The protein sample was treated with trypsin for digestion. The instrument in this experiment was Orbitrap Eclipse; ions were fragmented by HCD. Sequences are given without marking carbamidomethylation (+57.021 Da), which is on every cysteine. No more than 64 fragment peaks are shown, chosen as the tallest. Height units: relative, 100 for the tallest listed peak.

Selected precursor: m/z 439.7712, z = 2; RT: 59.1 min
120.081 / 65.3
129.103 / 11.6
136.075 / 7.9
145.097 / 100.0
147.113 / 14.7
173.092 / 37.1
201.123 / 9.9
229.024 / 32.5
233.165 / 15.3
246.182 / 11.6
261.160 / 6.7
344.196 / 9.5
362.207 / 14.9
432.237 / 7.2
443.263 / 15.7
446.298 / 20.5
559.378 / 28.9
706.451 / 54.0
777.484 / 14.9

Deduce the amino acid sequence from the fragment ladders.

The precursor appears at m/z 439.7712 with charge 2+; its neutral mass is 877.528 Da.

y ladder, starting at 19.018 for water plus a proton, read from the C-terminus:
y1 147.113: +128.095 = K
y2 246.182: +99.069 = V
y4 446.298: +200.116 = maybe L/I + S, or T + V; order not shown
y5 559.378: +113.080 = L/I
y6 706.451: +147.073 = F
y7 777.484: +71.033 = A
Spacing between the final y ion and MH+: 101.05 = T

So far the sequence reads TAFL<200.116>VK, with masses in place of the unread parts. Any L could be I.

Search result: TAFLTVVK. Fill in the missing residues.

TV weighs 200.116, for the gap of 200.116.
Whole peptide: calculated 877.527 Da, measured 877.528.

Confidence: high
Explained peaks: immonium F = 120.081, y1-H2O = 129.103, a2 = 145.097, y1 = 147.113, b2 = 173.092, internal TV = 201.123, internal FL-CO = 233.165, y2 = 246.182, internal FL = 261.160, internal FLT-H2O = 344.196, internal FLT = 362.207, y4 = 446.298, y5 = 559.378, y6 = 706.451, y7 = 777.484